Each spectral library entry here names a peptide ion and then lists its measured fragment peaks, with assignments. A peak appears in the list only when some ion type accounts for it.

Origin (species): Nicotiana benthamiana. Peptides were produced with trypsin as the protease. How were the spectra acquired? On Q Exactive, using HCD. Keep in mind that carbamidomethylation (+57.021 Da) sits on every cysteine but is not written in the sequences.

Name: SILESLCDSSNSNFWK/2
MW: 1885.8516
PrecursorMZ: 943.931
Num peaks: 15
159.09 230 imm W
173.13 638 a2
201.12 914 b2
312.16 287 int LES-H2O
314.21 425 b3
330.16 285 int LES
333.19 470 y2
389.15 219 int LCD
882.41 206 y7
969.44 461 y8
1084.47 455 y9
1244.49 999 y10
1357.58 368 y11
1444.61 693 y12
1573.64 207 y13
Estimated probability: 0.99

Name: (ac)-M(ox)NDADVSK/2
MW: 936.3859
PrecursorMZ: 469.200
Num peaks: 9
162.06 145 a1
190.05 999 b1
234.14 365 y2
333.21 200 y3
416.14 270 int NDAD
448.24 124 y4
519.28 189 y5
634.31 166 y6
748.34 683 y7
Estimated probability: 0.99